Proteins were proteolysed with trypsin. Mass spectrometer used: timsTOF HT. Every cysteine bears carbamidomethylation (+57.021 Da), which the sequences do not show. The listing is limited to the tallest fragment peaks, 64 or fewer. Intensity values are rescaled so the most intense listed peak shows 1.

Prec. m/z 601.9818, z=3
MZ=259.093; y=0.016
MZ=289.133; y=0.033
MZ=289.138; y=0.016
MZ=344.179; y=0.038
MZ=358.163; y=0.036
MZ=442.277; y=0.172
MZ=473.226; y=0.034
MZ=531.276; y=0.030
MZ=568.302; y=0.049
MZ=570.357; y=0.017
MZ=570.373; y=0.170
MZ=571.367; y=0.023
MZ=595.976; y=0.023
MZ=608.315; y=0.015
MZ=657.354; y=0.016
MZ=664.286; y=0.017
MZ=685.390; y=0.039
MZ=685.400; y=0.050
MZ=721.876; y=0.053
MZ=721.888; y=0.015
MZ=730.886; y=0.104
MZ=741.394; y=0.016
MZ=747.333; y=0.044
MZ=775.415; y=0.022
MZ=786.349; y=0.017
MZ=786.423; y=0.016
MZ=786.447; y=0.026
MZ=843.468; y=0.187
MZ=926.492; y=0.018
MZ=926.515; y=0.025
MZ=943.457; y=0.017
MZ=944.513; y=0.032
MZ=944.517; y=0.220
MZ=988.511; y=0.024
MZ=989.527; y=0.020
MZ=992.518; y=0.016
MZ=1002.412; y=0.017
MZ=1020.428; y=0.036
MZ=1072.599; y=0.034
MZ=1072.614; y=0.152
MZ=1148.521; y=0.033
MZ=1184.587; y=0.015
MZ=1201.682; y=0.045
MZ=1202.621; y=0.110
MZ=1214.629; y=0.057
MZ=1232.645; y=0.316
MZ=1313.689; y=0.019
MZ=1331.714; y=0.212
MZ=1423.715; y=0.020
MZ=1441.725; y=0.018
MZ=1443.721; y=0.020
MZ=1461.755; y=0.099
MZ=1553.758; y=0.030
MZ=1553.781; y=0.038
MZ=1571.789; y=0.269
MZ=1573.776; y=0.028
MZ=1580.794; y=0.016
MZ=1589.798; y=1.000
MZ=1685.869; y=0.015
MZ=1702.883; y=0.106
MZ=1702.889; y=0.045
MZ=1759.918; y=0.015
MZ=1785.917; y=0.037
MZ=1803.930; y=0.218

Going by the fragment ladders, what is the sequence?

The precursor sits at m/z 601.9818 with charge 3+, so the neutral mass is 1802.924 Da.

y ladder as read from the C-terminus, with water plus a proton (19.018) as the base:
y? 442.277: +423.259 = an unread stretch
y? 570.373: +128.096 = K
y? 685.400: +115.027 = D
y? 786.447: +101.047 = T
y? 843.468: +57.021 = G
y? 944.517: +101.049 = T
y? 1072.614: +128.097 = K
y? 1232.645: +160.031 = C(+57.02)
y? 1331.714: +99.069 = V
y? 1589.798: +258.084 = possibly E + E
y? 1702.883: +113.085 = L/I
MH+ exceeds the last y ion by 101.05, corresponding to T

b series read N-terminus first; origin at a proton (1.007):
b? 344.179: +343.172 = an unread stretch
b? 473.226: +129.047 = E

Joining the ladders at b 344.179 and y 1589.798: 129.04 = E

Result: TLEEVCKTGTDK(423.259 Da), incomplete where a mass is shown. Read L as L or I.

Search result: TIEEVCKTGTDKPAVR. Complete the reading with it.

423.259 Da is PAVR, whose residues add up to 423.259.
Peptide mass: 1802.920 Da (calculated).

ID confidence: 0.99
Peaks accounted for:
1589.798,y14
1232.645,y11
1571.789,y14-H2O
944.517,y9
1803.930,prec
1331.714,y12
843.468,y8
442.277,y4
570.373,y5
1072.614,y10
1702.883,y15
730.886,y13++
1214.629,y11-H2O
721.876,y13-H2O++
685.400,y6
568.302,y15+++
344.179,b3
358.163,int EEV
473.226,b4
289.133,int CK
786.447,y7
926.515,y9-H2O
595.976,prec-H2O+++
1443.721,y13-NH3
943.457,b8-H2O
657.354,y12-H2O++
259.093,int EE
1685.869,y15-NH3
608.315,y11-NH3++